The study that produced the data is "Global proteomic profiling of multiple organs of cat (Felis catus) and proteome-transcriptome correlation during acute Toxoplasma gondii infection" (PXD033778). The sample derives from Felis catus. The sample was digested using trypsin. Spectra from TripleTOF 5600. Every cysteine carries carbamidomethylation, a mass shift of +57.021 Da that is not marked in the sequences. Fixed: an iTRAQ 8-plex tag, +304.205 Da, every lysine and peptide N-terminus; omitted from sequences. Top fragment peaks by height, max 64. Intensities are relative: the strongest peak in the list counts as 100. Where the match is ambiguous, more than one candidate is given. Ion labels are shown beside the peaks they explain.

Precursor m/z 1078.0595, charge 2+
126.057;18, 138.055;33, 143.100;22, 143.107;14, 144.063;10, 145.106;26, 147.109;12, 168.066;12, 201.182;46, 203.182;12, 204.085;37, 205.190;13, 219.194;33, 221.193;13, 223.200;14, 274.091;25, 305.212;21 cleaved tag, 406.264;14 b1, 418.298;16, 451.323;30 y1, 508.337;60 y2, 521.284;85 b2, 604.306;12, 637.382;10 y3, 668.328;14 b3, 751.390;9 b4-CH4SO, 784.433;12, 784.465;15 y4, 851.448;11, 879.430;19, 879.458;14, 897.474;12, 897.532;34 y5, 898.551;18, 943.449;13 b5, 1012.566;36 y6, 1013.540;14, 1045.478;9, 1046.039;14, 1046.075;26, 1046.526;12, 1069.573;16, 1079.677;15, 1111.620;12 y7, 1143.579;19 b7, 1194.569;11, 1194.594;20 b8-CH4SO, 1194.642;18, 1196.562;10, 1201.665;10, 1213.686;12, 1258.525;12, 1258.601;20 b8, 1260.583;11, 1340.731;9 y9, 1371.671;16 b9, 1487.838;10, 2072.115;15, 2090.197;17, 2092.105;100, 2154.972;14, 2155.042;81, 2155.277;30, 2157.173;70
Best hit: TDM(ox)FQTVDLFEGK
Estimated confidence: near certain
Other contenders: nothing close
PTMs: oxidation on M3
Backbone bonds with an ion: 12 of 12
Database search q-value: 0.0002
Species: Felis catus